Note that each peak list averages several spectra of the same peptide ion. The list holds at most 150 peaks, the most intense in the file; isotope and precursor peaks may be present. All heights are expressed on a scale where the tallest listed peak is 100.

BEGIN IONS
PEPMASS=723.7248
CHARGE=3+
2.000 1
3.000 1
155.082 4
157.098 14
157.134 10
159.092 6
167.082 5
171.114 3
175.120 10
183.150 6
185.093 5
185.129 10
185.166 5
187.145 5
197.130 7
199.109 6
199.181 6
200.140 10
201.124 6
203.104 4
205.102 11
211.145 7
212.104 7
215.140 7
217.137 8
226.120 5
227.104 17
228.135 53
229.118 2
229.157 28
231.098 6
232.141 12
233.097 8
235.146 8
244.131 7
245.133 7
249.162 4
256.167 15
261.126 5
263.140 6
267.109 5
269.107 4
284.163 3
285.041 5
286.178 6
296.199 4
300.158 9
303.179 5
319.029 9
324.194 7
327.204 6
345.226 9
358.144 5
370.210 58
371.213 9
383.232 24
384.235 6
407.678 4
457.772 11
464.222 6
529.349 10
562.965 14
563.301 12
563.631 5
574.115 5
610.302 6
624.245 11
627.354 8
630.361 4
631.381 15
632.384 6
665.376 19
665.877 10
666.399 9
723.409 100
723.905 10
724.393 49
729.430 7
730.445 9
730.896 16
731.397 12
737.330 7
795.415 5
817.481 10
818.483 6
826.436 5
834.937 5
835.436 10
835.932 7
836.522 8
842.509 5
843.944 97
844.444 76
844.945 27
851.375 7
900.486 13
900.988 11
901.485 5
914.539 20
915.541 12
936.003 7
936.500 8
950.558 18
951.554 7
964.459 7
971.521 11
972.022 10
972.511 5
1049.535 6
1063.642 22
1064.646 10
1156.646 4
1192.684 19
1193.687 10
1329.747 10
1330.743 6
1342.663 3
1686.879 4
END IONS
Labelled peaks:
mz,ion
843.944,y(15)²⁺
844.444,y(15)²⁺ M+1
370.210,b(4)
228.135,b(2)
844.945,y(15)²⁺ M+2
1063.642,y(10)
665.376,y(12)²⁺
1192.684,y(11)
950.558,y(9)
227.104,internal PE
730.896,y(13)²⁺
256.167,internal IAA
900.486,y(16)²⁺
731.397,y(13)²⁺ M+1
232.141,y(2)
971.521,y(18)²⁺
900.988,y(16)²⁺ M+1
624.245,internal PEMHE
1329.747,y(12)
1064.646,y(10) M+1
175.120,y(1)
529.349,y(5)
972.022,y(18)²⁺ M+1
157.134,internal IA-CO
835.436,y(15)-NH3²⁺
665.877,y(12)²⁺ M+1
200.140,a(2)
185.129,internal IA
1193.687,y(11) M+1
345.226,y(3)
371.213,b(4) M+1
836.522,y(8)
936.500,y(17)²⁺ M+1
737.330,internal PEMHEL
936.003,y(17)²⁺
211.145,internal IP
951.554,y(9) M+1
835.932,y(15)-NH3²⁺ M+1
183.150,internal IP-CO
1330.743,y(12) M+1
199.109,internal PE-CO
358.144,internal PEM
834.937,y(15)-H2O²⁺
795.415,y(14)²⁺
972.511,y(18)²⁺ M+2
901.485,y(16)²⁺ M+2
267.109,internal HE
269.107,internal MH
1686.879,y(15)
171.114,internal IG
What it could be:
1) (+43.01)-AIAAIPEMHELNIGHAIIGR - very strong
Chemical formula: C95H157N29O27S
Monoisotopic mass: 2168.1524 Da
From protein: Pyridoxine 5'-phosphate synthase (pdxJ, P0A794)
Position in protein: 202-221
Species: Escherichia coli

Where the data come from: This one is from Escherichia coli. Precursor fragmentation: HCD.